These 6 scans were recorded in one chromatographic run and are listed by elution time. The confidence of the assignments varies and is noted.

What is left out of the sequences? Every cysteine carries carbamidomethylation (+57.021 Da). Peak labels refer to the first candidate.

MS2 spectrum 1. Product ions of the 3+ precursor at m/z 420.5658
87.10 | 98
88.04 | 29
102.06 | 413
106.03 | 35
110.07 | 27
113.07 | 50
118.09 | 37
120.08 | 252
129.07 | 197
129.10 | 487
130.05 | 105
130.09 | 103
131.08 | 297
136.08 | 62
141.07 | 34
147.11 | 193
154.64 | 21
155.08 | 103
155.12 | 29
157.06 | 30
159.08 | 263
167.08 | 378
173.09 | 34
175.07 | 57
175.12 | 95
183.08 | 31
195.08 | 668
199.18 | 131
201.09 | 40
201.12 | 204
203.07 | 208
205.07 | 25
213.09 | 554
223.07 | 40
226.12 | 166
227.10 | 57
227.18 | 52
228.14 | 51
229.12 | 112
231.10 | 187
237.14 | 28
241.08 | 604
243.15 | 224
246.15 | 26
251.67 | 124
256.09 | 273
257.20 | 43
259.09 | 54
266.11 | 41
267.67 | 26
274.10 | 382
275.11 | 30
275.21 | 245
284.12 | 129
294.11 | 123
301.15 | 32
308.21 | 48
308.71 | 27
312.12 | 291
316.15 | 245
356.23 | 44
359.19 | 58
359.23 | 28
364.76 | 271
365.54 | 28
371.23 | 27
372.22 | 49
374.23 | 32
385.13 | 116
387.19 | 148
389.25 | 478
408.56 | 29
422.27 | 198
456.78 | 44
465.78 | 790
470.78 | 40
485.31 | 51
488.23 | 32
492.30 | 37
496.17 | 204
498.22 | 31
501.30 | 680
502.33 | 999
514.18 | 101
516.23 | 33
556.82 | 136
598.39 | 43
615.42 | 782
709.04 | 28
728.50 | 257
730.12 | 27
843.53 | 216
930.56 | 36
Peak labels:
* 147.11 = y(1)+
* 275.21 = y(2)+
* 389.25 = y(3)+
* 502.33 = y(4)+
* 251.67 = y(4)++
* 615.42 = y(5)+
* 308.21 = y(5)++
* 728.50 = y(6)+
* 364.76 = y(6)++
* 843.53 = y(7)+
* 422.27 = y(7)++
* 930.56 = y(8)+
* 465.78 = y(8)++
* 501.30 = y(9)++
* 259.09 = b(2)+
* 129.10 = y(1)-H2O+
* 130.09 = y(1)-NH3+
* 257.20 = y(2)-H2O+
* 372.22 = y(3)-NH3+
* 485.31 = y(4)-NH3+
* 598.39 = y(5)-NH3+
* 456.78 = y(8)-H2O++
* 492.30 = y(9)-H2O++
* 556.82 = y(10)-H2O++
* 241.08 = b(2)-H2O+
* 312.12 = b(3)-H2O+
* 514.18 = b(5)-H2O+
* 102.06 = a(1)+
* 231.10 = a(2)+
* 131.08 = internal AS-CO
* 141.07 = internal AS-H2O
* 159.08 = internal AS
* 173.09 = internal EA-CO
* 175.07 = internal SD-CO
* 183.08 = internal EA-H2O
* 199.18 = internal LL-CO
* 201.09 = internal EA
* 201.12 = internal DL-CO
* 203.07 = internal SD
* 227.18 = internal LL
* 228.14 = internal LN
* 229.12 = internal DL
* 243.15 = internal NK
* 256.09 = internal ASD-H2O
* 274.10 = internal ASD
* 316.15 = internal SDL
* 356.23 = internal LNK
* 387.19 = internal ASDL
* 88.04 = imm. D
Ranked matches:
1) EEASDLLLNKK (low)
2) EEASN[Deamidated]ILLNKK (very low)

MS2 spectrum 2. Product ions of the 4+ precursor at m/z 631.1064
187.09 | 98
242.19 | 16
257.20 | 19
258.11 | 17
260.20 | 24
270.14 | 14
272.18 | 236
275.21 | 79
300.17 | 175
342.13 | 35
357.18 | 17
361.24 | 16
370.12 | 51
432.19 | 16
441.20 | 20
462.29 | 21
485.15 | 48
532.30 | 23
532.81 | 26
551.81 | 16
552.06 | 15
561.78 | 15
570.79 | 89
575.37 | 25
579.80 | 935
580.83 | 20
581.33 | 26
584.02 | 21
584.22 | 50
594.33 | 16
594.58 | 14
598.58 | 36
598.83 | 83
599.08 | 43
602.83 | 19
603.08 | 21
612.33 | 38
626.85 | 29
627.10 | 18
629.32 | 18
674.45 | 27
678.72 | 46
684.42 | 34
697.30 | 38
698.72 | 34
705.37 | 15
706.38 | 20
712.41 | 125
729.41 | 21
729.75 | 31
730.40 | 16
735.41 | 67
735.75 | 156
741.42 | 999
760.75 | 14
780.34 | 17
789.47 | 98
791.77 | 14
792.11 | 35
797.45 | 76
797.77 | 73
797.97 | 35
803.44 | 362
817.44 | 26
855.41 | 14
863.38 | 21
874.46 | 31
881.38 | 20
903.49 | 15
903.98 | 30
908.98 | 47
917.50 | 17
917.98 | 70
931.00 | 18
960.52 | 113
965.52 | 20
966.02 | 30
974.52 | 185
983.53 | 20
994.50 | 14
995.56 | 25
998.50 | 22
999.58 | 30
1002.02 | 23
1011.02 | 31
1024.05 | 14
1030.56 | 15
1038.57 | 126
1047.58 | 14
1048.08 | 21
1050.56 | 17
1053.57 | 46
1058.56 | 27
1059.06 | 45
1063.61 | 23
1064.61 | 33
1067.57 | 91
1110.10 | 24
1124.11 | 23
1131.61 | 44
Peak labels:
* 275.21 = y(2)+
* 999.58 = y(9)+
* 684.42 = y(12)++
* 584.02 = y(15)+++
* 678.72 = y(17)+++
* 712.41 = y(18)+++
* 741.42 = y(19)+++
* 803.44 = y(20)+++
* 602.83 = y(20)++++
* 300.17 = b(2)+
* 1024.05 = b(17)++
* 1067.57 = b(18)++
* 1124.11 = b(19)++
* 257.20 = y(2)-H2O+
* 1058.56 = b(18)-H2O++
* 1059.06 = b(18)-NH3++
* 272.18 = a(2)+
* 626.85 = prec-NH3++++
* 357.18 = internal LEN
* 603.08 = y(20)++++ isotope
* 627.10 = prec-NH3++++ isotope
Ranked matches:
1) LWSTFHRPELVRPALENSLKK (high)
Order not shown by the fragments: F5-H6, R7-E9, L10-R12, P13-N17

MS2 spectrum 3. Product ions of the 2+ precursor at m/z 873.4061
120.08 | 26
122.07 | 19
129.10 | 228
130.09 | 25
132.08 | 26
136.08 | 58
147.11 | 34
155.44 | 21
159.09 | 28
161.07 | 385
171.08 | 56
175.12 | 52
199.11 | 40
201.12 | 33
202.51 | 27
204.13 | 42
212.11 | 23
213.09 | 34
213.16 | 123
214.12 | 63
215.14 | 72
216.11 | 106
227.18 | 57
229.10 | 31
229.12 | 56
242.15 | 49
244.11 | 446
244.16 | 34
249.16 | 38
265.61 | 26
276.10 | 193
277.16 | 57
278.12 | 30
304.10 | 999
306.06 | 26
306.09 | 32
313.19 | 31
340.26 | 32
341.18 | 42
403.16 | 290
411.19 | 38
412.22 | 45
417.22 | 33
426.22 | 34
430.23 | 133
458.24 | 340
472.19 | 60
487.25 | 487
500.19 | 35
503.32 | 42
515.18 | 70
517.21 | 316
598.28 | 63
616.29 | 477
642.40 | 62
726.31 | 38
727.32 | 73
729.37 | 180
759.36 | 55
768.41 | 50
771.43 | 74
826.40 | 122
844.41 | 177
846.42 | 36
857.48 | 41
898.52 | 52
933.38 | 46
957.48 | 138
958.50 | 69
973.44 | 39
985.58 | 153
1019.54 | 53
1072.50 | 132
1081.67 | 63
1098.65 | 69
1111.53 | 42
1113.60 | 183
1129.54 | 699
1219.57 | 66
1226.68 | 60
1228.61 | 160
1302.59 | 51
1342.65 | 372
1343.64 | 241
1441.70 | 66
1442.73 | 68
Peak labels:
* 147.11 = y(1)+
* 204.13 = y(2)+
* 430.23 = y(4)+
* 487.25 = y(5)+
* 616.29 = y(6)+
* 729.37 = y(7)+
* 844.41 = y(8)+
* 957.48 = y(9)+
* 1072.50 = y(10)+
* 1129.54 = y(11)+
* 1228.61 = y(12)+
* 1342.65 = y(13)+
* 1441.70 = y(14)+
* 129.10 = y(1)-H2O+
* 130.09 = y(1)-NH3+
* 412.22 = y(4)-H2O+
* 598.28 = y(6)-H2O+
* 826.40 = y(8)-H2O+
* 1111.53 = y(11)-H2O+
* 313.19 = internal VNV
Ranked matches:
1) [Acetyl]-M[Oxidation]DVNVGDIDIEGPEGK (fairly high)
Order not shown by the fragments: M1-D2, P13-E14

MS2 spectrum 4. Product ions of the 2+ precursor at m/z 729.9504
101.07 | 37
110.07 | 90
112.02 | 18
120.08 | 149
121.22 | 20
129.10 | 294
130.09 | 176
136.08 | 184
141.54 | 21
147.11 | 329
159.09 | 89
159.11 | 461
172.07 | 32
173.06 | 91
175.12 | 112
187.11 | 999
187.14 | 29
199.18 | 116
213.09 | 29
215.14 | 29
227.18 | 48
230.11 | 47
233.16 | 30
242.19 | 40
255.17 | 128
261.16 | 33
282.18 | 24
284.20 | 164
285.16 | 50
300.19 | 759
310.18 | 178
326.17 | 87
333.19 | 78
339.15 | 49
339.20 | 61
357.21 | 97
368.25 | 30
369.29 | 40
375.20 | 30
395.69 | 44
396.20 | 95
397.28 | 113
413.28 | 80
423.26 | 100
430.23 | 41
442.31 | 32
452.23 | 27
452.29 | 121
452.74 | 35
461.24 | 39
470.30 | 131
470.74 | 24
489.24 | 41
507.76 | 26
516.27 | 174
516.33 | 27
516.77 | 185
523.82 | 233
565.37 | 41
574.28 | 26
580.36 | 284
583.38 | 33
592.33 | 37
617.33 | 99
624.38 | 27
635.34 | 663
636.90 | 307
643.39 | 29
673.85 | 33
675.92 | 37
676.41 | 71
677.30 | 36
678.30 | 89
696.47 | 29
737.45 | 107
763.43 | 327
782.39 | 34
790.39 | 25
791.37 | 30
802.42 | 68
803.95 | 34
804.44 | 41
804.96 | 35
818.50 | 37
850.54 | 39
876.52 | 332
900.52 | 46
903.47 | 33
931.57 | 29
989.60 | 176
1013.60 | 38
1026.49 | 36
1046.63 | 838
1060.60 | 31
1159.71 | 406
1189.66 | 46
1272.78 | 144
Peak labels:
* 147.11 = y(1)+
* 310.18 = y(2)+
* 423.26 = y(3)+
* 635.34 = y(5)+
* 763.43 = y(6)+
* 876.52 = y(7)+
* 989.60 = y(8)+
* 1046.63 = y(9)+
* 523.82 = y(9)++
* 1159.71 = y(10)+
* 580.36 = y(10)++
* 1272.78 = y(11)+
* 636.90 = y(11)++
* 187.11 = b(2)+
* 300.19 = b(3)+
* 413.28 = b(4)+
* 470.30 = b(5)+
* 583.38 = b(6)+
* 696.47 = b(7)+
* 129.10 = y(1)-H2O+
* 130.09 = y(1)-NH3+
* 617.33 = y(5)-H2O+
* 282.18 = b(3)-H2O+
* 452.29 = b(5)-H2O+
* 565.37 = b(6)-H2O+
* 159.11 = a(2)+
* 199.18 = internal IL-CO
* 213.09 = internal PD
* 227.18 = internal IL
* 242.19 = internal LK
* 284.20 = internal ILG
* 326.17 = internal PDL
* 397.28 = internal ILGL
* 136.08 = imm. Y
Ranked matches:
1) SVILGLLKPDLYK (high)
Order not shown by the fragments: S1-V2, P9-D10

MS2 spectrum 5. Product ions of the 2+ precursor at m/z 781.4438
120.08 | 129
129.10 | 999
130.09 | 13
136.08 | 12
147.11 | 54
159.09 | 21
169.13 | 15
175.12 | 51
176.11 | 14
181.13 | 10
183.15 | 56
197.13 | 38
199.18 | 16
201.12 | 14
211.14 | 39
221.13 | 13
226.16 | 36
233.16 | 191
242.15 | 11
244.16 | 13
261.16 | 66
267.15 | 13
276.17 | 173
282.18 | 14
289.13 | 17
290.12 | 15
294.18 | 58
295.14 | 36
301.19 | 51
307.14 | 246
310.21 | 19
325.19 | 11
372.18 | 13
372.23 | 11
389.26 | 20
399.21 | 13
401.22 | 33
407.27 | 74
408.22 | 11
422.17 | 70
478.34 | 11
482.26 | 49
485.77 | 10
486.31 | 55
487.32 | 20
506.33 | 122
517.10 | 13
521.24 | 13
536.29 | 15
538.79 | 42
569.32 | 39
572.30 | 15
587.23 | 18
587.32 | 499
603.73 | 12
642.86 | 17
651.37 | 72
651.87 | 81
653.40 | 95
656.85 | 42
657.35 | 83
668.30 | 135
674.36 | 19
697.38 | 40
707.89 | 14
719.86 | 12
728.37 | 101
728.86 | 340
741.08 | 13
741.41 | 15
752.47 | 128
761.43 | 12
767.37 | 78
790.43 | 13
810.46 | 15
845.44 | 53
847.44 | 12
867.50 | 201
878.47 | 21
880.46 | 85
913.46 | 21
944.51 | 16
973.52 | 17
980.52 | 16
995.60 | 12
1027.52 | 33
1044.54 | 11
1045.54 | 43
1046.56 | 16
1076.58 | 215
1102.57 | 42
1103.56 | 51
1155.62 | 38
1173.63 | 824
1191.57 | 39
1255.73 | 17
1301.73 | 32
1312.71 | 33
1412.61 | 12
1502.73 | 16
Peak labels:
* 147.11 = y(1)+
* 307.14 = y(2)+
* 422.17 = y(3)+
* 521.24 = y(4)+
* 668.30 = y(5)+
* 767.37 = y(6)+
* 880.46 = y(7)+
* 1076.58 = y(9)+
* 538.79 = y(9)++
* 1173.63 = y(10)+
* 587.32 = y(10)++
* 1301.73 = y(11)+
* 651.37 = y(11)++
* 261.16 = b(2)+
* 389.26 = b(3)+
* 486.31 = b(4)+
* 1255.73 = b(11)+
* 129.10 = y(1)-H2O+
* 130.09 = y(1)-NH3+
* 289.13 = y(2)-H2O+
* 290.12 = y(2)-NH3+
* 1155.62 = y(10)-H2O+
* 642.86 = y(11)-NH3++
* 372.23 = b(3)-NH3+
* 233.16 = a(2)+
* 169.13 = internal PV-CO
* 197.13 = internal PV
* 226.16 = internal KP
* 276.17 = internal FK
* 294.18 = internal PPV
* 310.21 = internal PVL
* 407.27 = internal PPVL
* 506.33 = internal PPVLV
* 653.40 = internal PPVLVF
* 120.08 = imm. F
* 651.87 = y(11)++ isotope
Ranked matches:
1) LFKPPVLVFVDCK (high)
Order not shown by the fragments: L1-F2, P5-V6

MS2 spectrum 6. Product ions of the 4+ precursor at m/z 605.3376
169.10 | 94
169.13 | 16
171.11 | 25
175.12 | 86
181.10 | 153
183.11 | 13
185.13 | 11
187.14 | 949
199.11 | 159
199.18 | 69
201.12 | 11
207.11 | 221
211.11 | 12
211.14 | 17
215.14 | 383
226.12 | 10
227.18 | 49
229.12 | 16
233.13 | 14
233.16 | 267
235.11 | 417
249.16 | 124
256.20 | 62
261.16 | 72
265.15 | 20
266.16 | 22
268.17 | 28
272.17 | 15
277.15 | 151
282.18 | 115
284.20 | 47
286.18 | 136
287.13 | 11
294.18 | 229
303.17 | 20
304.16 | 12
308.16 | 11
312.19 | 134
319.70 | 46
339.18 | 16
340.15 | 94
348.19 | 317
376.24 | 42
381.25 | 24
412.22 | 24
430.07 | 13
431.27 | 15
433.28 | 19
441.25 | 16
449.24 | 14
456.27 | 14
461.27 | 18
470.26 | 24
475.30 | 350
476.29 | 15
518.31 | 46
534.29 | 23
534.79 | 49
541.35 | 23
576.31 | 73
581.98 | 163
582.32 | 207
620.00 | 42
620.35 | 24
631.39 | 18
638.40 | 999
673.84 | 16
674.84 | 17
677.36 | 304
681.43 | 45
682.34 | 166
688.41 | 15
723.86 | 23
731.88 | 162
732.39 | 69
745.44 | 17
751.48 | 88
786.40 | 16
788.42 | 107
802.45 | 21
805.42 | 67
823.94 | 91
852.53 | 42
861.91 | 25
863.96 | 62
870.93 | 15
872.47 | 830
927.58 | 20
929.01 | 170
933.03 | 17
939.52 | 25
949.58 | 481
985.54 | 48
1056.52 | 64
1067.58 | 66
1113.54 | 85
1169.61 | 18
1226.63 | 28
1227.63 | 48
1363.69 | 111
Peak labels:
* 181.10 = y(3)++
* 1113.54 = y(9)+
* 1226.63 = y(10)+
* 1363.69 = y(11)+
* 682.34 = y(11)++
* 731.88 = y(12)++
* 788.42 = y(13)++
* 823.94 = y(14)++
* 872.47 = y(15)++
* 581.98 = y(15)+++
* 929.01 = y(16)++
* 215.14 = b(2)+
* 286.18 = b(3)+
* 449.24 = b(4)+
* 673.84 = y(11)-NH3++
* 863.96 = y(15)-NH3++
* 268.17 = b(3)-H2O+
* 187.14 = a(2)+
* 282.18 = internal LPA
* 284.20 = internal AIV
* 348.19 = internal LAY
* 381.25 = internal PAIV
* 461.27 = internal LAYL
* 518.31 = internal PAIVH
* 631.39 = internal PAIVHI
* 582.32 = y(15)+++ isotope
Ranked matches:
1) TLAYLLPAIVHINHQPYLERG (high)
Order not shown by the fragments: T1-L2, N13-L18, E19-G21

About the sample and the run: Sampled organism(s): Homo sapiens. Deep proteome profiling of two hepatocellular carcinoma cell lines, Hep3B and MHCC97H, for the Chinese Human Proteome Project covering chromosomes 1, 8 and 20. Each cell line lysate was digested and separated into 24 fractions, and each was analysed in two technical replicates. Sample conditions: run type: fraction series; strain: MHCC97H; material: cells; health: hepatocellular carcinoma; method: Q Exactive, data-dependent LC-MS/MS; fraction: fraction 21. The technique used to fragment the peptides was HCD.